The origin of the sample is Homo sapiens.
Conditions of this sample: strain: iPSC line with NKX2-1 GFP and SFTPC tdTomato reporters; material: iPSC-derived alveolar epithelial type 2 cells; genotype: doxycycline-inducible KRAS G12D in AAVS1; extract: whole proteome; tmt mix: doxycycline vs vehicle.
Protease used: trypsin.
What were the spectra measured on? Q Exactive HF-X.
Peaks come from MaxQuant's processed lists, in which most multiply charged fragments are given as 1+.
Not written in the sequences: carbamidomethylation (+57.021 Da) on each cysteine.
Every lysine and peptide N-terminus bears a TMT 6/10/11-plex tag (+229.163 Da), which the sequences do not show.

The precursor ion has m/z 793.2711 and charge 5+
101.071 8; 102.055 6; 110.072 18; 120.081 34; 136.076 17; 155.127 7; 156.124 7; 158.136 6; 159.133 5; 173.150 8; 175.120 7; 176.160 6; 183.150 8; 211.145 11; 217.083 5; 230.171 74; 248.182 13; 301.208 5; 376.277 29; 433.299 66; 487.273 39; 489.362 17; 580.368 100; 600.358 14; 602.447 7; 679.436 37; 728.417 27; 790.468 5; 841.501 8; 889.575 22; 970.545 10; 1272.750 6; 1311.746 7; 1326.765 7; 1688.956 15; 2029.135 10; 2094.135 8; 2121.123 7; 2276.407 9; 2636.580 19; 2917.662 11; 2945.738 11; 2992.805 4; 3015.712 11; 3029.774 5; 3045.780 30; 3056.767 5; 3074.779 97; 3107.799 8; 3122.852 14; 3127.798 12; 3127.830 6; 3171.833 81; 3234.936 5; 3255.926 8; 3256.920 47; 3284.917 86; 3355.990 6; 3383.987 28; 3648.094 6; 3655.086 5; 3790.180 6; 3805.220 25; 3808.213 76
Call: AADLQLEMTQKPHKKPGPGEPLVFGK (prob. 90%)
Share of listed intensity explained: 41% | Protein match: Branched-chain-amino-acid aminotransferase, mitochondrial (BCAT2, O15382) | Taxon: Homo sapiens
Interpreted peaks: 580.368 y3 | 230.171 tag ion | 433.299 y2 | 487.273 b3 | 679.436 y4 | 120.081 imm F | 376.277 y1 | 728.417 b5 | 889.575 y6 | 2636.580 b15 | 110.072 imm H | 600.358 b4 | 970.545 b7 | 841.501 b6 | 101.071 imm Q | 1326.765 y11 | 102.055 imm E | 301.208 b1 | 3056.767 b20-NH3 | 3234.936 y21 | 2992.805 y19